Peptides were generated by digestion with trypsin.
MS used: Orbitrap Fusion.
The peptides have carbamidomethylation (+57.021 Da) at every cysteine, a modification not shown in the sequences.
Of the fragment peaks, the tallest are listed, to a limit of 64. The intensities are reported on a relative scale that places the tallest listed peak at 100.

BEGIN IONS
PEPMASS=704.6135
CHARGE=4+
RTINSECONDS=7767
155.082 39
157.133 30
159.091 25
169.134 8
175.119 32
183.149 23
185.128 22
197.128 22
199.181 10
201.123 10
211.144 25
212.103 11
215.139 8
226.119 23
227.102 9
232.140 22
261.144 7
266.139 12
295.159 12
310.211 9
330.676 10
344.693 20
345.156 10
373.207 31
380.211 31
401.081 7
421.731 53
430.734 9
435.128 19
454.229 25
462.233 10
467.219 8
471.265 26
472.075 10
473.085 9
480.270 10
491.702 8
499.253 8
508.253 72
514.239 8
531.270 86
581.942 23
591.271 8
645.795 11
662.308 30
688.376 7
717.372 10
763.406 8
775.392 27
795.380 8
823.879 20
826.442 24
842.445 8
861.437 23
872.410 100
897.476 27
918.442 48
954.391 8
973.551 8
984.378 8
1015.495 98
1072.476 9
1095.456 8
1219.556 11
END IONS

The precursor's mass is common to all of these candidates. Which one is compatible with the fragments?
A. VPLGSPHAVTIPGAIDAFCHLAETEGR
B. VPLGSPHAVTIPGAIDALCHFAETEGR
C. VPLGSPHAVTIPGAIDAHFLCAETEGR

A, namely VPLGSPHAVTIPGAIDAFCHLAETEGR.

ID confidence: probable, 90%
Assigned peaks: 175.12 is y1 +R, 232.14 is y2 +G, 462.23 is y4 +TE, 591.27 is y5 +E, 662.31 is y6 +A, 775.39 is y7 +L, 1072.48 is y9 +CH, 1219.56 is y10 +F, 645.80 is y11++ +A, 795.38 is y14++ +AID, 823.88 is y15++ +G, 872.41 is y16++ +P, 581.94 is y16+++, 197.13 is b2 +VP, 310.21 is b3 +L, 688.38 is b7, 344.69 is b7++, 380.21 is b8++ +A, 480.27 is b10++ +VT, 471.27 is b10-H2O++, 169.13 is a2, 226.12 is int. PGA, 454.23 is int. PGAID